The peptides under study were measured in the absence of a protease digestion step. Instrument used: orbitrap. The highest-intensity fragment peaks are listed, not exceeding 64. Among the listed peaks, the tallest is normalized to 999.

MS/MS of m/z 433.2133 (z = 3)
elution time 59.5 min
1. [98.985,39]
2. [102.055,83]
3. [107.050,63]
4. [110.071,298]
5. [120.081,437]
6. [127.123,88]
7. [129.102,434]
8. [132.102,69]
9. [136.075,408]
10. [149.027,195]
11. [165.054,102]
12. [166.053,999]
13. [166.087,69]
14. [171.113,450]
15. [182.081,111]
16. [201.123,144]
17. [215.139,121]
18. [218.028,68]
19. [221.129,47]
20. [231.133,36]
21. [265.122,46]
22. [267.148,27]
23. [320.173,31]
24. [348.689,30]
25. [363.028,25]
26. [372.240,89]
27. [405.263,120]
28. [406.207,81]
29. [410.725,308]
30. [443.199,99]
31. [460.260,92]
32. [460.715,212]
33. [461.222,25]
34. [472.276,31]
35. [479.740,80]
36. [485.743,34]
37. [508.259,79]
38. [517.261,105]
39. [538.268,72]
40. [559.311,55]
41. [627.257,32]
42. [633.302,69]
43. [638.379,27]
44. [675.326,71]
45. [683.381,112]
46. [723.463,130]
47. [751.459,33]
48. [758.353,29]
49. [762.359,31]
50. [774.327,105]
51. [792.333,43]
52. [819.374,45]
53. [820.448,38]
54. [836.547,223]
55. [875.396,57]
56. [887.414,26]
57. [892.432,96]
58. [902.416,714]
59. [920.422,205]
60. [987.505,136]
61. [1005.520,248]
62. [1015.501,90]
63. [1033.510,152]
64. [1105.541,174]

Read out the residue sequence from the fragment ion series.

The precursor sits at m/z 433.2133 with charge 3+, so the neutral mass is 1296.618 Da.

The y-ion series, read from the C-terminus, with a start of 19.018 (water plus a proton):
y1 166.053: +147.035 = M(+15.99)
y2 265.122: +99.069 = V
y(n) 875.396: +610.274 = residues left unassigned
Remaining mass between the last y ion and MH+: 422.23 = residues left unassigned

b ladder, read from the N-terminal end, beginning with a proton (1.007):
b(n) 538.268: +537.261 = residues left unassigned
b(n) 675.326: +137.058 = H
b(n) 762.359: +87.033 = S
b(n) 819.374: +57.015 = G
b(n) 920.422: +101.048 = T
b(n) 1033.510: +113.088 = L/I
Taking water and the last b ion from MH+ leaves 246.10 = a gap consistent with M(+15.99) + V

Joining the ladders at b 538.268 and y 875.396: 115.03 = D

What the steps support is (422.23 Da)DHSGTLVM[Oxidation]; they leave the rest open. L = Leu or Ile.

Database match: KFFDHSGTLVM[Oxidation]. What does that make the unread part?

KFF accounts for the 422.23 gap (calc. 422.232).
Peptide mass: 1296.617 Da (calculated).

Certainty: 0.99
Fragment ions: y1 = 166.053 | b8-18 = 902.416 | imm F = 120.081 | imm H = 110.071 | a9 = 1005.520 | b8^2+ = 460.715 | b8 = 920.422 | b9 = 1033.510 | y2-64 = 201.123 | internal-TL = 215.139 | b9^2+ = 517.261 | a8 = 892.432 | b9-18 = 1015.501 | y1-64 = 102.055 | b3-17 = 406.207 | b9-18^2+ = 508.259 | b4 = 538.268 | b5 = 675.326 | y8 = 875.396 | y6-64 = 559.311 | y2 = 265.122 | b7 = 819.374 | y5-64 = 472.276 | b6 = 762.359